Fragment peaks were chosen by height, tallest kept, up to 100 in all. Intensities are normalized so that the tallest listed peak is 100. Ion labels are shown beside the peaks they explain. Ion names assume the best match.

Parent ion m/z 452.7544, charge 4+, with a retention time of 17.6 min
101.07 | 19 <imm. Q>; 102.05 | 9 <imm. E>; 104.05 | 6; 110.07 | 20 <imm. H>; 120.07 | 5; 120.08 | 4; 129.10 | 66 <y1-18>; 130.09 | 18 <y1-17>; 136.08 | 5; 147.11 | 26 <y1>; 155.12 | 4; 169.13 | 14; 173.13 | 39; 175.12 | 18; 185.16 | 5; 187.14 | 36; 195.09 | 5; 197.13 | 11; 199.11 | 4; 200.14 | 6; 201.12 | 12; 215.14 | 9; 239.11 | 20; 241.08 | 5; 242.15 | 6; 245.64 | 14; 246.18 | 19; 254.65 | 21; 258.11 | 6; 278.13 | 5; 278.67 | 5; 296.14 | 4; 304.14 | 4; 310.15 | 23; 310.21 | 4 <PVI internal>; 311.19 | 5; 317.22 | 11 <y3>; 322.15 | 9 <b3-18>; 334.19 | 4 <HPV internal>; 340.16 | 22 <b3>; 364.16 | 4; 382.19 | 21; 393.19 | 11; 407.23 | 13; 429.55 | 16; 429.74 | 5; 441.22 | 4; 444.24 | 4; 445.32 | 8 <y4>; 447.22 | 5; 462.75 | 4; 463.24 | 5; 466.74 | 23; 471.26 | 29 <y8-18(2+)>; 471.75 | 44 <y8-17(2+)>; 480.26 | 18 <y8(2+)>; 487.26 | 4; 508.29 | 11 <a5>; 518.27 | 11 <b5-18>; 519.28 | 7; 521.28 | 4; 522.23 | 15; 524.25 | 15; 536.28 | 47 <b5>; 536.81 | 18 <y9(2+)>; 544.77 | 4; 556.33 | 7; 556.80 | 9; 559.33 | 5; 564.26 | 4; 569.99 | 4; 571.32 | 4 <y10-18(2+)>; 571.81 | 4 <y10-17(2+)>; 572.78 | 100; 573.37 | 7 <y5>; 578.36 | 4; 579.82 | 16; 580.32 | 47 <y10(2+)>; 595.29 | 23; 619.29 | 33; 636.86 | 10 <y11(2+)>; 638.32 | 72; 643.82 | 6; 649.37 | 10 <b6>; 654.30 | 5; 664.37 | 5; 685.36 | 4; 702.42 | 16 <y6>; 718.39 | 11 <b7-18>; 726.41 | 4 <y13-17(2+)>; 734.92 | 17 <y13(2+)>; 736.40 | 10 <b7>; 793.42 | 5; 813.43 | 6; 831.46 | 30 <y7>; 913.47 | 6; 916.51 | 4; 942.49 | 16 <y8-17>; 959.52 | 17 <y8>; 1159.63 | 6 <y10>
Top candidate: TTHPVISLQEEQKGIK, 0.99
Mods: none; Formula: C79H134N22O26; Monoisotopic mass: 1806.9840 Da; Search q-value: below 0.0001; Source protein: CTP synthase (pyrG, B2ULX0); Residues: 410-425; Protein's organism: Akkermansia muciniphila; Precursor neutral mass: 1806.988 Da; Order taken from the database: T1-H3, P4-V5, G14-I15

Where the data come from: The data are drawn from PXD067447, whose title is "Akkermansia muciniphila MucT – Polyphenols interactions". The biological material was derived from Akkermansia muciniphila ATCC BAA-835. Experimental condition: strain: MucT (ATCC BAA-835); material: cells; medium: basal medium; treatment: vehicle control; time: 12 h. Digested with trypsin. The peptide ions were fragmented by HCD; the mass spectrometer was Orbitrap Exploris 480.